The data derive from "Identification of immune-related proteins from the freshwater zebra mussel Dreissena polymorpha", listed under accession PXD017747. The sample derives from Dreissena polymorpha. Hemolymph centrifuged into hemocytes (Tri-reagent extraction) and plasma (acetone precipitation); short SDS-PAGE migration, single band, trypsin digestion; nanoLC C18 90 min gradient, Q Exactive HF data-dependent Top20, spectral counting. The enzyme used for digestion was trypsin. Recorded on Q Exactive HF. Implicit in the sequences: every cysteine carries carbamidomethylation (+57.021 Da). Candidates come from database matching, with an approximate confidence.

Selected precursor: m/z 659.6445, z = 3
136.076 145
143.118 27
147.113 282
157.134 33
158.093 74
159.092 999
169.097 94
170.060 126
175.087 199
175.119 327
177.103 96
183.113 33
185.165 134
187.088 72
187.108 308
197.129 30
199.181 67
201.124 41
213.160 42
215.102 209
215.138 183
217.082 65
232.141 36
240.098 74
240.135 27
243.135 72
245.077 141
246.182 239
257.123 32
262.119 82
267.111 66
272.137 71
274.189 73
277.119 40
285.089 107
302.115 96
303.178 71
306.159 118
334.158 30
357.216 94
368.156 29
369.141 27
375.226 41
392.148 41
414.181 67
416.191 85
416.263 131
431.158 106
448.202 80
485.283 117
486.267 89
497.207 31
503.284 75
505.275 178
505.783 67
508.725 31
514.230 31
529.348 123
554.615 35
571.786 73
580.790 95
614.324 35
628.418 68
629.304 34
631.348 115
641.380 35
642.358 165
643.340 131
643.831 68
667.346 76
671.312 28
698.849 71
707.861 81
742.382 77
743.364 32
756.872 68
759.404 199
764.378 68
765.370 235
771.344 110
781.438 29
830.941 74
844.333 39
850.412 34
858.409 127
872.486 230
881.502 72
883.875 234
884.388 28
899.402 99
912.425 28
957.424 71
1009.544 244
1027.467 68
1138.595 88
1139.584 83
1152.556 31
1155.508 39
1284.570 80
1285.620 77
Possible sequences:
1. GGFWDEFEHLQQQEVK	secure
Monoisotopic mass: 1975.9064 Da; Error: +2.6 ppm; Matched intensity: 40%; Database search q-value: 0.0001; Protein match: protein-tyrosine-phosphatase (DPMN_168460, A0A9D4IZN8); Position in protein: 195-210; Precursor neutral mass: 1975.912 Da; Residues the ladder does not order: G1-F3
Annotation: 147.113 -> y1; 246.182 -> y2; 375.226 -> y3; 503.284 -> y4; 631.348 -> y5; 759.404 -> y6; 872.486 -> y7; 1009.544 -> y8; 505.275 -> y8²⁺; 1138.595 -> y9; 643.340 -> y10²⁺; 707.861 -> y11²⁺; 765.370 -> y12²⁺; 858.409 -> y13²⁺; 262.119 -> b3; 448.202 -> b4; 357.216 -> y3-H2O; 243.135 -> y4-H2O²⁺; 614.324 -> y5-NH3; 742.382 -> y6-NH3; 698.849 -> y11-H2O²⁺; 392.148 -> int DEF; 414.181 -> int FEH; 431.158 -> int WDE; 514.230 -> int QQQE; 159.092 -> imm(W)